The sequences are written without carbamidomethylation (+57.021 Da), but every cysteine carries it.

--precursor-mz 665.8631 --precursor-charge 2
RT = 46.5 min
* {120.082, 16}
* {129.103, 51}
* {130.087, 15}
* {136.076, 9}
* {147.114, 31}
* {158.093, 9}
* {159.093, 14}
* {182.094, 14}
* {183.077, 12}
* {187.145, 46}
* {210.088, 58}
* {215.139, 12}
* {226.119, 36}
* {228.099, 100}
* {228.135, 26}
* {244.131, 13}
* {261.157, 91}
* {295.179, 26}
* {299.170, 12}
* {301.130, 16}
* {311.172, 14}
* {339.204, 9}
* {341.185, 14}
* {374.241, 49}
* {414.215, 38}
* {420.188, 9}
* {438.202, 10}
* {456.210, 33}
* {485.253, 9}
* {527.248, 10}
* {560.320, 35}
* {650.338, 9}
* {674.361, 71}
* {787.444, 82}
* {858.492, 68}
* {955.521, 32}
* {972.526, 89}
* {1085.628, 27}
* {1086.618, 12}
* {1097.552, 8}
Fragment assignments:
y1	147.114
y2	261.157
y3	374.241
y4	560.320
y5	674.361
y6	787.444
y7	858.492
y8	972.526
y9	1085.628
y1-H2O	129.103
y1-NH3	130.087
y2-NH3	244.131
b3-H2O	228.099
b4-H2O	341.185
b5-NH3	456.210
b6-NH3	527.248
internal TL-CO	187.145
internal TL	215.139
internal LN	228.135
internal LNA	299.170
internal NW	301.130
internal LNW	414.215
internal ALNW	485.253
immonium W	159.093
ID: GSTLNALNWLNK
P(correct): 0.99
Also possible: none found
Chemical formula: C59H95N17O18
Calculated mass: 1329.7041 Da
Precursor mass error: +5.7 ppm
Share of listed intensity explained: 77%
Cleavages seen: 9 of 11
Source protein: Cathepsin O (CTSO, P43234)
Residues: 173-184
Organism: Homo sapiens
Observed mass: 1329.712 Da

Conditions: The sample was sourced from Homo sapiens. Method used for fragmentation: HCD.